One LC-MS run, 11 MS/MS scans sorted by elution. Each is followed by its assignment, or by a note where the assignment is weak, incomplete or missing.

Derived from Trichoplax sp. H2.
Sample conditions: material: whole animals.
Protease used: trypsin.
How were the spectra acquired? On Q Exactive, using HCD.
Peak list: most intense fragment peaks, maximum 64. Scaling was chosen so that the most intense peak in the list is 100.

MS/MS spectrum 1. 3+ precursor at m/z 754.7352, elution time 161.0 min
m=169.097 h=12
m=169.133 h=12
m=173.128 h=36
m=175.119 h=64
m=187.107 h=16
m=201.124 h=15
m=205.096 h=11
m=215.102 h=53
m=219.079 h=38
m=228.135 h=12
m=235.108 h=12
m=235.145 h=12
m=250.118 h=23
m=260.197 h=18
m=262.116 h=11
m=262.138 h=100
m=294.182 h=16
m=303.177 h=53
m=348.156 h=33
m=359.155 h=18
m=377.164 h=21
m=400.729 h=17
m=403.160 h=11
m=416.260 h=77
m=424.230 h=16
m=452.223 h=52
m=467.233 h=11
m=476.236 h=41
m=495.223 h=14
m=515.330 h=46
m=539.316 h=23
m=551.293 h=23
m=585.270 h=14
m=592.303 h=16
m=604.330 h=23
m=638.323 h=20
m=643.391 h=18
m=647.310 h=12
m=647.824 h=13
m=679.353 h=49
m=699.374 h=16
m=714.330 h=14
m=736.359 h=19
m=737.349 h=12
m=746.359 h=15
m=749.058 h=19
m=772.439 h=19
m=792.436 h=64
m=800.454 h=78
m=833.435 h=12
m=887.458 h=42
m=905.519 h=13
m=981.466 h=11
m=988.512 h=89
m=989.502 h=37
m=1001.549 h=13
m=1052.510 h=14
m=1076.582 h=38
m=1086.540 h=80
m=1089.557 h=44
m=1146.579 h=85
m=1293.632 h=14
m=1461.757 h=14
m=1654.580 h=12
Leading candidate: SINHVQLLGNVGNDPVKVDDK via the M+1 peak, probability 99%
Chemical formula: C97H161N29O33
Calculated mass: 2260.1812 Da
Intensity explained: 39%
Order taken from the database: S1-I2, N3-H4, G9-N10, G12-D14, P15-V16, D20-K21
Labelled peaks:
ion	m/z
y2	262.138
y3	377.164
y4	476.236
y5	604.330
y7	800.454
y7++	400.729
y10	1086.540
b2	201.124
b4	452.223
b5	551.293
b6	679.353
b7	792.436
b8	905.519
b10	1076.582
b14	1461.757
y3-H2O	359.155
a2	173.128
a4	424.230
internal PVKVD	539.316

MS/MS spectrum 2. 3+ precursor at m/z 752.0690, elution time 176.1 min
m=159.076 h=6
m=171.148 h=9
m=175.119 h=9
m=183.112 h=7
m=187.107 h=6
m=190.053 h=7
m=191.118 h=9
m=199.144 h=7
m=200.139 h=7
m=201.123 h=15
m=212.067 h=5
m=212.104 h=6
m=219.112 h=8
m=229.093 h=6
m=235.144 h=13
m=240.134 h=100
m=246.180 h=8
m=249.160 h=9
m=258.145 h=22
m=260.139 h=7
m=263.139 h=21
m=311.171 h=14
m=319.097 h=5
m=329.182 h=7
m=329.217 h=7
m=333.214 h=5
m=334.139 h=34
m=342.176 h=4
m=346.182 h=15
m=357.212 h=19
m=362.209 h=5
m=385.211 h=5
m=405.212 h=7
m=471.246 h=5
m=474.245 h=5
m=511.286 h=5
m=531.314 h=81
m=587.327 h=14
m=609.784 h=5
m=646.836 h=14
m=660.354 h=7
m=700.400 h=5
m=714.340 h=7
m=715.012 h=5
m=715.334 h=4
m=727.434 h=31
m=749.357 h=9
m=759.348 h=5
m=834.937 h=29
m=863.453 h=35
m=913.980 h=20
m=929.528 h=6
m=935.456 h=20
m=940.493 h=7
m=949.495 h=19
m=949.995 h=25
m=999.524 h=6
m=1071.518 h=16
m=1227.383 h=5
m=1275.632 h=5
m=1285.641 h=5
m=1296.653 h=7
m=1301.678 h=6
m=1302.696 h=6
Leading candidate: GTVVATGPGNVN[+0.9840]EKGDLIPTSVK, probability 65% or GTVVATGPGN[+0.9840]VNEKGDLIPTSVK, probability 30%
Labelled peaks (best match):
ion	m/z
y2	246.180
y3	333.214
y5	531.314
y9	929.528
y12	1301.678
y16++	834.937
y17++	863.453
y18++	913.980
y19++	949.495
b2	159.076
b3	258.145
b4	357.212
b16++	749.357
y19-H2O++	940.493
b3-H2O	240.134
b6-H2O	511.286
a4	329.217
internal VV-CO	171.148
internal TV-H2O	183.112
internal SV	187.107
internal VV	199.144
internal TV	201.123
internal GPG	212.104
internal VATG	329.182
y19++ isotope	949.995

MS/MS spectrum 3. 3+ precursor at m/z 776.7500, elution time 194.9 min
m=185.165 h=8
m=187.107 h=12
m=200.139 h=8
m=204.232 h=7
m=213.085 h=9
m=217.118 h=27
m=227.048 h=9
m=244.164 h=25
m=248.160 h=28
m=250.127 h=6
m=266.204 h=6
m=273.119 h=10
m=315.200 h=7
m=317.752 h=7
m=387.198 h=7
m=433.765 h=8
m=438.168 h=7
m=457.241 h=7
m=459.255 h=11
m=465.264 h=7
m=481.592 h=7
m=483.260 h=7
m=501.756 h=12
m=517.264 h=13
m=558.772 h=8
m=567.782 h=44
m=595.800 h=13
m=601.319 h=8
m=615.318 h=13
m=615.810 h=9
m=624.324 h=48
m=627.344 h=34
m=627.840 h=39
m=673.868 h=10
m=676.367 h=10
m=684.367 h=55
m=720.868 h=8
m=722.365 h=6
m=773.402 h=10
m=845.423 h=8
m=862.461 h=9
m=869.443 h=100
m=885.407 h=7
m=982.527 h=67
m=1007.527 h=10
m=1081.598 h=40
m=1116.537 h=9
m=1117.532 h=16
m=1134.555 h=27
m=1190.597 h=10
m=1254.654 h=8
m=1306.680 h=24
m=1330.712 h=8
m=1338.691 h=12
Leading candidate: QLHSPIN[+0.9840]ATGNIVIGQGPAGSAPK, probability 65% or QLHSPINATGN[+0.9840]IVIGQGPAGSAPK, probability 15%
Labelled peaks (best match):
ion	m/z
y2	244.164
y3	315.200
y5	459.255
y7	627.344
y8	684.367
y10	869.443
y11	982.527
y12	1081.598
b6	676.367
b11	1134.555
b11++	567.782
b12++	624.324
b13++	673.868
b21++	1007.527
y11-NH3++	483.260
b7-H2O	773.402
b7-H2O++	387.198
b8-NH3	845.423
b10-H2O++	501.756
b11-H2O	1116.537
b11-NH3	1117.532
b11-H2O++	558.772
b12-H2O++	615.318
b12-NH3++	615.810
internal TGN	273.119

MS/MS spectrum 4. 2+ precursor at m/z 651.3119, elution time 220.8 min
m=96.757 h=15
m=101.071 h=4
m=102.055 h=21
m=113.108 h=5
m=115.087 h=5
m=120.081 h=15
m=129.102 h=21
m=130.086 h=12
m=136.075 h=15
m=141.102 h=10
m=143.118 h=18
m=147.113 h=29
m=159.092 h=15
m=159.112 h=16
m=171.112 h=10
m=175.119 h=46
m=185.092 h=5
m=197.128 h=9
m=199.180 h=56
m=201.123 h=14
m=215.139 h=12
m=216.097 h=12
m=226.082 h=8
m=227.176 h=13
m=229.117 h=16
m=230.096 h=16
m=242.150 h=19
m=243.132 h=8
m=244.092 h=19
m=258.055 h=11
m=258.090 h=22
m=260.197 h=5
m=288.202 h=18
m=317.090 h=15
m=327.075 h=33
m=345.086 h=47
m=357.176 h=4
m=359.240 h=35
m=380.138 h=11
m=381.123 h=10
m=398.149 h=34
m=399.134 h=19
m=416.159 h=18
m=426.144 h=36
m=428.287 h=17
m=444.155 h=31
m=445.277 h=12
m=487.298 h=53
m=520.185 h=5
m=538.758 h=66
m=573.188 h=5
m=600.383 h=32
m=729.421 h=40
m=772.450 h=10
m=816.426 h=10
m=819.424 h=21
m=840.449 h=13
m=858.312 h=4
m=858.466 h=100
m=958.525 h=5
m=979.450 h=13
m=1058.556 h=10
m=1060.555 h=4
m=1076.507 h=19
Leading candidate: C[+57.0215]N[-17.0265]SVEEIQALR, probability 75%
Labelled peaks:
ion	m/z
y1	175.119
y2	288.202
y3	359.240
y4	487.298
y5	600.383
y6	729.421
y7	858.466
b2	258.055
b3	345.086
b4	444.155
y7-H2O	840.449
b3-H2O	327.075
b4-H2O	426.144
a3	317.090
a4	416.159
internal VE-CO	201.123
internal EI-CO	215.139
internal VE	229.117
internal IQ	242.150
internal EI	243.132
Imm-Q	101.071
Imm-E	102.055

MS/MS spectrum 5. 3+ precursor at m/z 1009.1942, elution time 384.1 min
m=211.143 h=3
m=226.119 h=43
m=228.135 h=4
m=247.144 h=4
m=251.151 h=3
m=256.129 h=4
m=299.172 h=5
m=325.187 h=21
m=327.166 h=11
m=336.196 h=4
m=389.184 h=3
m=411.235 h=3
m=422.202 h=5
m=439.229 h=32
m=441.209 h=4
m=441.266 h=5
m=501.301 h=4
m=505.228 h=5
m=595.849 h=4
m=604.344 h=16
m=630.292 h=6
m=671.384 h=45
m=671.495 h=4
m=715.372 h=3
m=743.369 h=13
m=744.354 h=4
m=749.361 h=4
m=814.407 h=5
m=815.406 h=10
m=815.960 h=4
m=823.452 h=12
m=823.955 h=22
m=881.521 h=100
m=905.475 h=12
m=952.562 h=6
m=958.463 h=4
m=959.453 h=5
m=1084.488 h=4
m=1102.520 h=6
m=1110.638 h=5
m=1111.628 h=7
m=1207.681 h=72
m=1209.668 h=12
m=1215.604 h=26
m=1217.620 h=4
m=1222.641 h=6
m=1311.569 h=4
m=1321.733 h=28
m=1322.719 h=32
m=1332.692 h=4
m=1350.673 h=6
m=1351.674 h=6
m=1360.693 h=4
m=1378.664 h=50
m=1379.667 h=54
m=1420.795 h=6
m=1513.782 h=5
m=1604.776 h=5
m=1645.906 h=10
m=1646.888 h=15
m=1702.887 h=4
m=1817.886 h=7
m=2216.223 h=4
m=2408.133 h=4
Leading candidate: YTHLDIAGSSGLYPQVNPTGAPLPSLAQR via the M+2 peak, probability 70% or YTHLDIAGSSGLYPQ[+0.9840]VNPTGAPLPSLAQR via the M+1 peak, probability 25%
Labelled peaks (best match):
ion	m/z
y6	671.384
y6++	336.196
y8	881.521
y8++	441.266
y9	952.562
y11	1110.638
y12	1207.681
y12++	604.344
y13	1321.733
y14	1420.795
y16	1645.906
y16++	823.452
b5	630.292
b6	743.369
b7	814.407
b9	958.463
b11	1102.520
b12	1215.604
b13	1378.664
a13	1350.673
internal PL	211.143
internal PQ	226.119
internal QV	228.135
internal HL	251.151
internal PTG	256.129
internal PQV	325.187
internal PTGA	327.166
internal YPQ	389.184
internal PQVN	439.229
b7 isotope	815.406
y16++ isotope	823.955
a13 isotope	1351.674
b13 isotope	1379.667

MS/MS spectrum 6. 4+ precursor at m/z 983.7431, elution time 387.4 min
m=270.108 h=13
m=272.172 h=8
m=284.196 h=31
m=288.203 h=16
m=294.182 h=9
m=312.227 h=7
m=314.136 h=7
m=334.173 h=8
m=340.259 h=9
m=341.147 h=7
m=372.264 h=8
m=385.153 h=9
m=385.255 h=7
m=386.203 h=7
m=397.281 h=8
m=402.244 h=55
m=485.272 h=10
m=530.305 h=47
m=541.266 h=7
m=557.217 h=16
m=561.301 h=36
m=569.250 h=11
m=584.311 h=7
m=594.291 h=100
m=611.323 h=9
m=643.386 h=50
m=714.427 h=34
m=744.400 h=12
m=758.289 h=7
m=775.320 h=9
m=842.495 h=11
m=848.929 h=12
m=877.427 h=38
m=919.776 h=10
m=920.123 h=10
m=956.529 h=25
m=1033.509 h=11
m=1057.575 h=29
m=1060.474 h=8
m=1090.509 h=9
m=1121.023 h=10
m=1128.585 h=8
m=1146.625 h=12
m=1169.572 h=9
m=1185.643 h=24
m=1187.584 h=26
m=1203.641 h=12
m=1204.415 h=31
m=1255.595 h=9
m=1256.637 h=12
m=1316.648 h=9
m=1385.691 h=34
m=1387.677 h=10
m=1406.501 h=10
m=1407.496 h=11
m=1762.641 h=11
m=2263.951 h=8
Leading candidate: VGNTLYLSGQIGLSPESNEFAGPDVEAQTNQALQNIR via the M+1 peak, probability 85%
Chemical formula: C169H268N48O60
Calculated mass: 3929.9395 Da
Intensity explained: 50%
Order taken from the database: V1-L5, Y6-I11, L13-G22, P23-V25, E26-A27, I36-R37
Labelled peaks:
ion	m/z
y2	288.203
y3	402.244
y4	530.305
y5	643.386
y6	714.427
y7	842.495
y8	956.529
y9	1057.575
y10	1185.643
y12	1385.691
y15++	848.929
b5	485.272
b11	1146.625
b12	1203.641
y10-H2O++	584.311
y23-H2O++	1255.595
b7-NH3	744.400
b11-H2O	1128.585
internal GPD	270.108
internal IGL	284.196
internal SPE	314.136
internal AGPD	341.147
internal GNTL	386.203
internal PESNE	557.217

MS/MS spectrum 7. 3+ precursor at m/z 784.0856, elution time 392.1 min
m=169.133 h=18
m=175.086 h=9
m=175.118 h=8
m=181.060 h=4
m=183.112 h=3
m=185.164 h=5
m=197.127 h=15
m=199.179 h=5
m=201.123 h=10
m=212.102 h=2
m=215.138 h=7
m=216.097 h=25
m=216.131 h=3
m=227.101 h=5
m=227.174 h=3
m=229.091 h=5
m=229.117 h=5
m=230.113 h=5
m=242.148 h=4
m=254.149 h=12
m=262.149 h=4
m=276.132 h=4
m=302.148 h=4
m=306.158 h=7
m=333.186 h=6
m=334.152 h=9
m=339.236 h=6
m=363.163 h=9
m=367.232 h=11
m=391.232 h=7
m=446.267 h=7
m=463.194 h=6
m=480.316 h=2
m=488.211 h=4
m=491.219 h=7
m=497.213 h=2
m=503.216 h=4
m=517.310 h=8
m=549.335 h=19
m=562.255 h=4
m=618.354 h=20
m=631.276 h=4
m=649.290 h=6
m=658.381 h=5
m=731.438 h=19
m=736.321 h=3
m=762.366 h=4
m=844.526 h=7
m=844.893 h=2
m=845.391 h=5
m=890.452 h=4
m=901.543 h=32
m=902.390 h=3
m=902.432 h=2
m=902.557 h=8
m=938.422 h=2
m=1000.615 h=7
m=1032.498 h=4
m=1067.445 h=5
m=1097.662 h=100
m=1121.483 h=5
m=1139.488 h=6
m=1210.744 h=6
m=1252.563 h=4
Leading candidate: SQFQSASSSTQIPVGLITAIASR via the M+1 peak, probability 99%
Chemical formula: C101H169N29O35
Calculated mass: 2348.2336 Da
Intensity explained: 73%
Order taken from the database: S1-Q2, S5-A6, S8-Q11
Labelled peaks:
ion	m/z
y1	175.118
y2	262.149
y3	333.186
y4	446.267
y5	517.310
y6	618.354
y7	731.438
y8	844.526
y9	901.543
y10	1000.615
y11	1097.662
y11++	549.335
y12	1210.744
b2	216.097
b3	363.163
b4	491.219
b6	649.290
b7	736.321
b11	1139.488
b12	1252.563
b6-H2O	631.276
b11-H2O	1121.483
internal PV-CO	169.133
internal PV	197.127
internal LI-CO	199.179
internal TQ-H2O	212.102
internal IT	215.138
internal LI	227.174
internal TQ	230.113
internal QI	242.148
internal PVG	254.149
internal QF	276.132
internal IPVG	367.232
internal PVGLI	480.316

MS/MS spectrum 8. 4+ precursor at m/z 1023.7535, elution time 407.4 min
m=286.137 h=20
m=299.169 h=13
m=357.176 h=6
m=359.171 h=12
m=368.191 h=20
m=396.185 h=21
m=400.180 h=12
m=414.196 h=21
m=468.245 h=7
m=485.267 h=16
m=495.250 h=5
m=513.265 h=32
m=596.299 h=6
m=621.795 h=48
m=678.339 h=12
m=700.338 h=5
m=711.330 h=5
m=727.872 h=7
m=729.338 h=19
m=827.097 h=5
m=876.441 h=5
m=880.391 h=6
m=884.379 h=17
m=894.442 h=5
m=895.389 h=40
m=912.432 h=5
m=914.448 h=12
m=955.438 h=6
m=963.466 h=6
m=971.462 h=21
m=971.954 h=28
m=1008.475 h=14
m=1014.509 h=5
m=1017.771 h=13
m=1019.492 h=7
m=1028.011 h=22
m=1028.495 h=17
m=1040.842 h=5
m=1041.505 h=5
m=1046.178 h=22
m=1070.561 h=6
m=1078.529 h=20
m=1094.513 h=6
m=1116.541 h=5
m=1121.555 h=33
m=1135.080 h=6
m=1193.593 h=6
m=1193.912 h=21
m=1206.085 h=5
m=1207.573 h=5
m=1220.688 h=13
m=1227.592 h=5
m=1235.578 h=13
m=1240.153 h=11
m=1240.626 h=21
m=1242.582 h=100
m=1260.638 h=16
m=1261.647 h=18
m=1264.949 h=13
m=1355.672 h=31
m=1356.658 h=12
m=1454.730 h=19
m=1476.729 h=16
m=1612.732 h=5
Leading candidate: GAGLDVTDPEPMAKDDPLLTLNNC[+57.0215]VVLPHIGSNTMETR via the M+1 peak, probability 90%
Chemical formula: C173H284N48O60S3
Calculated mass: 4089.9810 Da
Intensity explained: 66%
Order taken from the database: G1-L4, T7-D8, P9-E10, P11-D16, P17-L18, N23-V25, P28-H29, G31-R38
Labelled peaks:
ion	m/z
y8	895.389
y9	1008.475
y11	1242.582
y11++	621.795
y12	1355.672
y12++	678.339
y13	1454.730
y13++	727.872
y16++	914.448
y17++	971.462
y18++	1028.011
y19++	1078.529
y20++	1135.080
y22++	1240.153
y22+++	827.097
y28+++	1046.178
y30+++	1121.555
y32+++	1193.593
y34+++	1264.949
b4	299.169
b5	414.196
b6	513.265
b8	729.338
b10	955.438
b16	1612.732
b29+++	1028.495
y18-NH3++	1019.492
b5-H2O	396.185
b6-H2O	495.250
b7-H2O	596.299
b8-H2O	711.330
internal GLD	286.137
internal AGLD	357.176
internal C[+57.0215]VV	359.171

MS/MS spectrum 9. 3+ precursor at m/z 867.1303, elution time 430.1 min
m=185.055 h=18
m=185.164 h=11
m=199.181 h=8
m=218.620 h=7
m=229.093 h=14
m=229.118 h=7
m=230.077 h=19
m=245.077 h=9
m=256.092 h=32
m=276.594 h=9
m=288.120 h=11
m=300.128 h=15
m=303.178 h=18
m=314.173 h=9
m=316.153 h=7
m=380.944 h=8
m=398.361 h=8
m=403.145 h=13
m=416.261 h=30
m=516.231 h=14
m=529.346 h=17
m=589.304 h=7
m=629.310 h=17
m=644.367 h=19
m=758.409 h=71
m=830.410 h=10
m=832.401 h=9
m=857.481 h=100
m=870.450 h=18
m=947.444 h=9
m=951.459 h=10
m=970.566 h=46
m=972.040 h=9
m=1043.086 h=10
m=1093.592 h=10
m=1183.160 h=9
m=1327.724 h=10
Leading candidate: DSAELLQLDITADELIVNDILQR via the M+2 peak, probability 99%
Chemical formula: C112H189N29O41
Calculated mass: 2596.3596 Da
Intensity explained: 74%
Order taken from the database: D1-E4, Q7-L8, D9-A12, D13-L15, Q22-R23
Labelled peaks:
ion	m/z
y2	303.178
y3	416.261
y4	529.346
y5	644.367
y6	758.409
y7	857.481
y8	970.566
y11	1327.724
b4	403.145
b5	516.231
b6	629.310
b8	870.450
y5-NH3++	314.173
b2-H2O	185.055
b3-H2O	256.092
internal LD	229.118
internal ND	230.077
internal DE	245.077
internal SAE	288.120

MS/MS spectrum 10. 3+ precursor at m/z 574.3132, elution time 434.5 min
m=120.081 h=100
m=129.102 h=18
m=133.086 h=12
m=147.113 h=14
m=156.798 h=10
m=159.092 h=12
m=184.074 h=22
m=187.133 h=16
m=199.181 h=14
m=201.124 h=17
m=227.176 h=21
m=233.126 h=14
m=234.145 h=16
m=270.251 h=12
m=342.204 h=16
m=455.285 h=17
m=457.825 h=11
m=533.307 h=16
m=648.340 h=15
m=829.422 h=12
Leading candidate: LLIDIEDFLDWISK via the M+1 peak, probability 90%
Chemical formula: C82H126N16O24
Calculated mass: 1718.9131 Da
Intensity explained: 72%
Order taken from the database: I3-D4, I5-L9, W11-I12
Labelled peaks:
ion	m/z
y1	147.113
y2	234.145
y4	533.307
y5	648.340
b2	227.176
b4	455.285
y1-H2O	129.102
a2	199.181
internal IS	201.124
internal LID	342.204
Imm-F	120.081
Imm-W	159.092

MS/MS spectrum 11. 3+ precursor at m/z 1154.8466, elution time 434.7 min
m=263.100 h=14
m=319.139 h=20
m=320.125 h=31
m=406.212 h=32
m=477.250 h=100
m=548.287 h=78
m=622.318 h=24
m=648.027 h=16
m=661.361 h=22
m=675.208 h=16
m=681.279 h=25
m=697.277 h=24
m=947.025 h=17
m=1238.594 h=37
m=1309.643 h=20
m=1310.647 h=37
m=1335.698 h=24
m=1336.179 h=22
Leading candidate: DFGYDVSDYTDVDPIFGNMADFDSLLAAMQK via the M+2 peak, probability 85%
Chemical formula: C154H222N34O53S2
Calculated mass: 3459.5163 Da
Intensity explained: 74%
Order taken from the database: D1-F2, Y4-V6, S7-M19, D21-L25, M29-K31
Labelled peaks:
ion	m/z
y3	406.212
y4	477.250
y5	548.287
y6	661.361
y11	1238.594
y12	1309.643
b2	263.100
b3	320.125
b6	697.277
internal FGN	319.139
y12 isotope	1310.647